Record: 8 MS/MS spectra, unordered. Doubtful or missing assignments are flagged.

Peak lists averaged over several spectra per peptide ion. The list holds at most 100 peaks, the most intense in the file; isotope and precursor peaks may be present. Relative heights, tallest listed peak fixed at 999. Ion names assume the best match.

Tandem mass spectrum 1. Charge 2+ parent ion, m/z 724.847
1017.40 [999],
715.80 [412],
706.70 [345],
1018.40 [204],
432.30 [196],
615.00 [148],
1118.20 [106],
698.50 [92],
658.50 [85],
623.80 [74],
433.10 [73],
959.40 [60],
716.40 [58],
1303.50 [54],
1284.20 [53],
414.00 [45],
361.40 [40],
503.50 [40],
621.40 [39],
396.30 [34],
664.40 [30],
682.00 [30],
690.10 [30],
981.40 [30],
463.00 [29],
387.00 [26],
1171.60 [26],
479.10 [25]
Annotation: y3 = 361.40, y4 or b4 = 432.30, y5 = 503.50, y12-H2O²⁺ = 615.00, y12²⁺ = 623.80, y13-H2O²⁺ = 658.50, p-H2O²⁺ = 715.80, y10 or b10 = 1017.40, b12-H2O = 1171.60
Call: DSQTPSENSAATLK
Confidence: 90%
Other contenders: none

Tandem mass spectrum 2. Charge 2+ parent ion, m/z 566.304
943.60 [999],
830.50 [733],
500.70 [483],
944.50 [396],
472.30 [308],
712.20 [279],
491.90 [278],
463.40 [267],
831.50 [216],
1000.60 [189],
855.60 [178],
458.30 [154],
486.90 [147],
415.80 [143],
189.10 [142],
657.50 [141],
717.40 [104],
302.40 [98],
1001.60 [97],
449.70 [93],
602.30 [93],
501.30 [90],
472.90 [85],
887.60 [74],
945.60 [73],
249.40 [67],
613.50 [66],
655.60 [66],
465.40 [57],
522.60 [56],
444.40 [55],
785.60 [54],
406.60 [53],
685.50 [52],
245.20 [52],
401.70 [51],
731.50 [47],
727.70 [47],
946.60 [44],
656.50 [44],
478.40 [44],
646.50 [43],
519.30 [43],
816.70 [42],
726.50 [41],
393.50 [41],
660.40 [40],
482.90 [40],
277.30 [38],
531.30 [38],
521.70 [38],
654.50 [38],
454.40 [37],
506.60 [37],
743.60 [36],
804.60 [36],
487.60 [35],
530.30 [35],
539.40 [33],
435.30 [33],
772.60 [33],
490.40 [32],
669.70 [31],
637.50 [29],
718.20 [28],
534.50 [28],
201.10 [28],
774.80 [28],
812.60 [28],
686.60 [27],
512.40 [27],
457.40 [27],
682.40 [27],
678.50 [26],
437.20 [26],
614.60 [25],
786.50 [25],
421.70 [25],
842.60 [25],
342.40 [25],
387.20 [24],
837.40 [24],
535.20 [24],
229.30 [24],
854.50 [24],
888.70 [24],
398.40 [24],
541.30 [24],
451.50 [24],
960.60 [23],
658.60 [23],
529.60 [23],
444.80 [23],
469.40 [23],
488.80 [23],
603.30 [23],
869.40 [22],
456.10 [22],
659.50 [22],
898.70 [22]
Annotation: y2 = 189.10, y3 = 302.40, b8²⁺ = 415.80, b5-H2O = 469.40, b9²⁺ = 472.30, b10²⁺ = 500.70, y5-H2O = 512.40, y5 = 530.30, b6 = 602.30, b6 iso1 = 603.30, b7 = 717.40, b8 = 830.50, b8 iso1 = 831.50, b9 = 943.60, b9 iso1 = 944.50, b10 = 1000.60, b10 iso1 = 1001.60
Call: ARSATDDLLGL
Confidence: 99%
Other contenders: none

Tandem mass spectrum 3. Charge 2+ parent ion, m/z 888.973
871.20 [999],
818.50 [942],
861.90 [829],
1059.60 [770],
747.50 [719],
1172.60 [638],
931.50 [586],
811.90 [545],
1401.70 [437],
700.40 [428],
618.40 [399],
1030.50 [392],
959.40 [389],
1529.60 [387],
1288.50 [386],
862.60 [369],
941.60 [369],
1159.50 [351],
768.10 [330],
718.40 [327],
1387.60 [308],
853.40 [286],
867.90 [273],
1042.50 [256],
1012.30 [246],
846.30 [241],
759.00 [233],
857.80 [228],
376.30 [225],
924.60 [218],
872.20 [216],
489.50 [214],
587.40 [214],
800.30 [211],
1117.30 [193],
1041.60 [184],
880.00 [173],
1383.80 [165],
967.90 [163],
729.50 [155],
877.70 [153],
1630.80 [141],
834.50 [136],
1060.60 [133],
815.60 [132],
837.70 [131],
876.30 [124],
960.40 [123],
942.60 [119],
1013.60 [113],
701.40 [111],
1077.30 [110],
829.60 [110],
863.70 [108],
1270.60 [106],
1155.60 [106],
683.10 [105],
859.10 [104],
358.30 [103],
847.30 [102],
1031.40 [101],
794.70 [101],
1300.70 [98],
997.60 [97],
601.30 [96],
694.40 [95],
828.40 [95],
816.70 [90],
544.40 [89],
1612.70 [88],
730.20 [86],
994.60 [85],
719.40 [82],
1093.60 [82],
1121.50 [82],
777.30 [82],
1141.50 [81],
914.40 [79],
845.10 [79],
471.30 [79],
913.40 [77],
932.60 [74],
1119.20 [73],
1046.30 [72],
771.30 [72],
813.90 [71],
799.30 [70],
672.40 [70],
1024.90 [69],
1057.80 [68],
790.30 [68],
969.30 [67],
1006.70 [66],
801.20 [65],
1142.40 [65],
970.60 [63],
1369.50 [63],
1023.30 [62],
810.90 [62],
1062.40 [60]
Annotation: y3 = 376.30, y4-H2O = 471.30, y4 = 489.50, y5-NH3 = 601.30, y5 = 618.40, y12²⁺ = 694.40, b6-H2O = 700.40, b6 = 718.40, b6 iso1 = 719.40, y6 = 747.50, y13²⁺ = 768.10, y7-H2O = 800.30, y7-H2O iso1 = 801.20, y7 = 818.50, b7-H2O = 828.40, b7 = 846.30, b7 iso1 = 847.30, p-H2O²⁺ = 880.00, y8-H2O = 913.40, y8-NH3 = 914.40, y8 = 931.50, y8 iso1 = 932.60, b8 = 959.40, b8 iso1 = 960.40, b9-NH3 = 1013.60, b9 = 1030.50, b9 iso1 = 1031.40, y9-H2O = 1041.60, y9-NH3 = 1042.50, y9 = 1059.60, y9 iso1 = 1060.60, b10-H2O = 1141.50, y10-NH3 = 1155.60, b10 = 1159.50, y10 = 1172.60, b11-H2O = 1270.60, b11 = 1288.50, y11 = 1300.70, y12-H2O = 1369.50, b12-H2O = 1383.80, y12 = 1387.60, b12 = 1401.70, b13 = 1529.60, b14-H2O = 1612.70, b14 = 1630.80
Call: EIFSQIQLAEELQTK
Confidence: 99%
Other contenders: none

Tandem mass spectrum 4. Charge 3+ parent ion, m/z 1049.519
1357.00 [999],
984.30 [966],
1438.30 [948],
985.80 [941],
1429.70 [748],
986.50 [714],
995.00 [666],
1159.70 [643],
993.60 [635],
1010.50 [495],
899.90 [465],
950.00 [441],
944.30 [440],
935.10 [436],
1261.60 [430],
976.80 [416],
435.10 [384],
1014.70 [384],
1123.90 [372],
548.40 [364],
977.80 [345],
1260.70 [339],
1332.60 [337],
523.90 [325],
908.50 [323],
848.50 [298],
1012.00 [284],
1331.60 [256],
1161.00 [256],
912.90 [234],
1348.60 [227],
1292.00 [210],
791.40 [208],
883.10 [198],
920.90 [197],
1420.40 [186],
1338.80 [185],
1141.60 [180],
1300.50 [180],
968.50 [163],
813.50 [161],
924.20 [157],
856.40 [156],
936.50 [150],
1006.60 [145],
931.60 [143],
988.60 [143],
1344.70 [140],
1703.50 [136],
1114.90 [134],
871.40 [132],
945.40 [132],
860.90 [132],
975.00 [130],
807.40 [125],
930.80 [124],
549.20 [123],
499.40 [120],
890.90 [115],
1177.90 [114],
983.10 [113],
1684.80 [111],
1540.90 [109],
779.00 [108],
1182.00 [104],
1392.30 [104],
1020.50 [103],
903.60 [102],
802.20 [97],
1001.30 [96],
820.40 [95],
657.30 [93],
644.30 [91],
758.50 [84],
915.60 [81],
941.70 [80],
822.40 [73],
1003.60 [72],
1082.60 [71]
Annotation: y3 = 435.10, y9²⁺ = 523.90, y4 = 548.40, y6 = 791.40, y21³⁺ = 820.40, y7 = 848.50, y15²⁺ = 860.90, b16²⁺ = 908.50, y8-H2O = 931.60, b17-H2O²⁺ = 935.10, b17²⁺ = 944.30, y17²⁺ or y27³⁺ = 1006.60, b10-H2O = 1020.50, y19²⁺ = 1123.90, y10 = 1159.70, y11 = 1260.70, b24²⁺ = 1300.50, y12 = 1331.60, b25²⁺ = 1357.00, b26²⁺ = 1438.30, b15-H2O = 1684.80
Call: ENVDSSGVIHPEYFQLATLPTGNEIYPR
Confidence: 99%
Other contenders: none

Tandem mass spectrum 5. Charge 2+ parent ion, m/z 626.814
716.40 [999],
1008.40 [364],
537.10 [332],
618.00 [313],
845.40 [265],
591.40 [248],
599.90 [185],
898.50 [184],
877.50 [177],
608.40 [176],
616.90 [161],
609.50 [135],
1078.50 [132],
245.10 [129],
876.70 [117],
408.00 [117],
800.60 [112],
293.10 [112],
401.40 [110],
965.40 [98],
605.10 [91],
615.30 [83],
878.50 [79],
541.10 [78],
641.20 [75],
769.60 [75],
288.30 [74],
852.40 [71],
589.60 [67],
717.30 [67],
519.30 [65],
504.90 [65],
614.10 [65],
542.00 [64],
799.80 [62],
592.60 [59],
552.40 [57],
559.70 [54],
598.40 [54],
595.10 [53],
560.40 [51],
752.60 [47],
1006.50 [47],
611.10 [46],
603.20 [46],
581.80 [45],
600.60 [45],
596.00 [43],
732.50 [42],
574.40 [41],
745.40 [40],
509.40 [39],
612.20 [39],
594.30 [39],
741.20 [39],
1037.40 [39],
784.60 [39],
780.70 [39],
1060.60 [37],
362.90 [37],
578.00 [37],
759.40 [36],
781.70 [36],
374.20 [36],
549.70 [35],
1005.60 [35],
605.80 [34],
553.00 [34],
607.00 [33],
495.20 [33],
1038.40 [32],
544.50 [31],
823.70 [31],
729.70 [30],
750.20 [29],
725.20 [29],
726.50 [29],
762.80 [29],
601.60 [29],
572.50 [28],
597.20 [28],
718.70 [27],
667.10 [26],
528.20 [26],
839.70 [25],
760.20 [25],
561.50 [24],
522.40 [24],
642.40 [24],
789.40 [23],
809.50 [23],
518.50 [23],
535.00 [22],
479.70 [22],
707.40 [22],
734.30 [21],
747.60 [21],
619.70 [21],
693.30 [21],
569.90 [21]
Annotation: b2 = 245.10, y3 = 401.40, b3 = 408.00, b4 = 537.10, p-H2O²⁺ = 618.00, y6 = 716.40, y6 iso1 = 717.30, y7 = 845.40, b7 = 852.40, b8 = 965.40, y8 = 1008.40, b9 = 1078.50
Call: DEYEPFALIR
Confidence: 99%
Other contenders: none

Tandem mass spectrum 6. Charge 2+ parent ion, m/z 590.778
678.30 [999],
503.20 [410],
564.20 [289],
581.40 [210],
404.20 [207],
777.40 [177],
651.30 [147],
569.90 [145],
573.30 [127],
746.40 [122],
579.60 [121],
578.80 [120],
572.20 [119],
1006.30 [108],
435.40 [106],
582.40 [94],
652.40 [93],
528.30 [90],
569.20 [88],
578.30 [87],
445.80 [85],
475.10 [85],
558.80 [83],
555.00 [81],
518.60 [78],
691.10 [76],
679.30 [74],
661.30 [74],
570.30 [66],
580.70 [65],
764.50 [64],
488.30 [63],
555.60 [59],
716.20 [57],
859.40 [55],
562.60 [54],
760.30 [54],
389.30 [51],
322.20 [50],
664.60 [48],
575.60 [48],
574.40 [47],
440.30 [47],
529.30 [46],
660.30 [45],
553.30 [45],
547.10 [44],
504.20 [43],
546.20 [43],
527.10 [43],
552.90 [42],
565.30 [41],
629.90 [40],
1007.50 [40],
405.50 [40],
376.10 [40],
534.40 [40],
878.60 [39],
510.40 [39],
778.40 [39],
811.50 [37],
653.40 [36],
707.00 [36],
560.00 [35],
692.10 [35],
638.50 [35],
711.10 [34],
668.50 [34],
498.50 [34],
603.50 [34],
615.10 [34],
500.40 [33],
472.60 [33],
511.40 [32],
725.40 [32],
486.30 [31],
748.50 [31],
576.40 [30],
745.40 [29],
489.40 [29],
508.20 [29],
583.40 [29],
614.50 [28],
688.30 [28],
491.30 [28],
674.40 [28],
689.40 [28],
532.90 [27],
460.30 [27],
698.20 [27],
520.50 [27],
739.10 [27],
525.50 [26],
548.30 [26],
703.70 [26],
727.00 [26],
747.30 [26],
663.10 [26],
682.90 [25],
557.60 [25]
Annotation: y2 = 322.20, b3 = 404.20, y3 = 435.40, y7²⁺ = 445.80, b4 = 503.20, b4 iso1 = 504.20, y4 = 564.20, y4 iso1 = 565.30, y5-H2O = 660.30, y5 = 678.30, y5 iso1 = 679.30, b6 = 746.40, b6 iso1 = 747.30, y6 = 777.40, y6 iso1 = 778.40, b7 = 859.40, b8 = 1006.30
Call: C[Pyro-carbamidomethyl]FIVNELM[Oxidation]R
Confidence: 99%
Other contenders: none

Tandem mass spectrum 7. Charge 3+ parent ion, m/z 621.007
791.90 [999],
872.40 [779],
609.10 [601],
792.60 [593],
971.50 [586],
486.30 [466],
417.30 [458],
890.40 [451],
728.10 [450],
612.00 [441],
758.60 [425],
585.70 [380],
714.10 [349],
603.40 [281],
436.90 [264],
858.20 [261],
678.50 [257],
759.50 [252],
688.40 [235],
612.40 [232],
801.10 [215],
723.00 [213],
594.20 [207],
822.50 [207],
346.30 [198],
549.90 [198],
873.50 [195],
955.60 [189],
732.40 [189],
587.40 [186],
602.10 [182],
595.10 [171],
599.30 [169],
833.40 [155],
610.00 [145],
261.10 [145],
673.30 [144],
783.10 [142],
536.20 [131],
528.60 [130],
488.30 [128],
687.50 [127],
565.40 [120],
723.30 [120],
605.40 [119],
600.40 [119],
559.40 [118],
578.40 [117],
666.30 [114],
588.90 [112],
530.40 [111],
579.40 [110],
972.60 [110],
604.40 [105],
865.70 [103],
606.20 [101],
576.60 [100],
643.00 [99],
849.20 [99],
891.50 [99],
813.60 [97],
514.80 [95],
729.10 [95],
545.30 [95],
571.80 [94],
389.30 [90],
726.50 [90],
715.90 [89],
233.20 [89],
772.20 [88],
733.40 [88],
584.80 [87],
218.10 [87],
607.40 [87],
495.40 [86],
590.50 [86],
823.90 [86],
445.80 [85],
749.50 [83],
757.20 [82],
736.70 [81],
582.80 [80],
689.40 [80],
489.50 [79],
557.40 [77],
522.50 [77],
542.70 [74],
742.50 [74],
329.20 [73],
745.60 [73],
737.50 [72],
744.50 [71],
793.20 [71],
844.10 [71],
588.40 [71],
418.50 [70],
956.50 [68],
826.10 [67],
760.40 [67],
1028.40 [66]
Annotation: y2 = 218.10, a2 = 233.20, b2 = 261.10, y3-NH3 = 329.20, y3 = 346.30, b3 = 389.30, y4 = 417.30, y9²⁺ = 445.80, b9²⁺ = 486.30, b4 = 488.30, y10²⁺ = 495.40, b10²⁺ = 514.80, y5 = 530.40, b5 = 559.40, b11²⁺ = 565.40, y12²⁺ = 587.40, b13²⁺ = 666.30, y14²⁺ = 687.50, b6 = 688.40, b6 iso1 = 689.40, b14-H2O²⁺ = 714.10, b14²⁺ = 723.00, y7 = 732.40, y7 iso1 = 733.40, b7-NH3 = 742.50, b15²⁺ = 758.60, y16²⁺ = 801.10, b16²⁺ = 822.50, y8 = 833.40, b17²⁺ = 858.20, b8 = 872.40, b8 iso1 = 873.50, y9 = 890.40, y9 iso1 = 891.50, b9 = 971.50, b9 iso1 = 972.60, b10 = 1028.40
Call: IFQVAEALVGTDSLAQAK
Confidence: 99%
Other contenders: none

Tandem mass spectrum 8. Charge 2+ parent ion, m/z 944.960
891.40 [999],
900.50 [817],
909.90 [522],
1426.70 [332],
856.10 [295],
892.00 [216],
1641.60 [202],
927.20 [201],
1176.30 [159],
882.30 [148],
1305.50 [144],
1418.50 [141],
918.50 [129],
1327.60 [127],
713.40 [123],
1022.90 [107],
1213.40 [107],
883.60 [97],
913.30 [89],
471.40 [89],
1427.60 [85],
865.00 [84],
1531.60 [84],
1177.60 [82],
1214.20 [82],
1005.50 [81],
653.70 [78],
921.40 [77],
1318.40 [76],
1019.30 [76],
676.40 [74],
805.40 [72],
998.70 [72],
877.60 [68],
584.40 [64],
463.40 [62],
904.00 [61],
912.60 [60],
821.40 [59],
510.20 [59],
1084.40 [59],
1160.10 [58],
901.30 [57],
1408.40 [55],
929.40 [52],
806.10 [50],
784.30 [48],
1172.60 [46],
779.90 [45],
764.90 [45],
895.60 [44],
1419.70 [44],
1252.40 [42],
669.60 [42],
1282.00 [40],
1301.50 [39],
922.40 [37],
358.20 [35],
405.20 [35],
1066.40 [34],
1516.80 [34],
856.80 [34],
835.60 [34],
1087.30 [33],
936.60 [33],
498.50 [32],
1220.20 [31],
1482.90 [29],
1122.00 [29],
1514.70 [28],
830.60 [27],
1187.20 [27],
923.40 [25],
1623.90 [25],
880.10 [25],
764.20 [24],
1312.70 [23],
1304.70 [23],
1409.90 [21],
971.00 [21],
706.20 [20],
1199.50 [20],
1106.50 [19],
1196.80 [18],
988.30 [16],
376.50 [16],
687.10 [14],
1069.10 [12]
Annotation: b4 = 471.40, b5 = 584.40, y7 = 676.40, b6 = 713.40, y8 = 805.40, y9 = 918.50, y10 = 1005.50, b10-H2O = 1066.40, b10 = 1084.40, y12 = 1176.30, b11 = 1213.40, y13 = 1305.50, b12 = 1327.60, y14 = 1418.50, y14 iso1 = 1419.70, b13 = 1426.70, b13 iso1 = 1427.60, y15-NH3 = 1514.70, y15 = 1531.60, b15 = 1641.60
Call: DEIILEGNSLENVSQSAA
Confidence: 50%
Other contenders: DEIIIEGNSLENVSQSAA (50%)
The I/L forms fit the peaks equally well.

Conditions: Species sampled: Schizosaccharomyces pombe. MS/MS fragmentation: CID. Fragment tolerance: 0.5 m/z.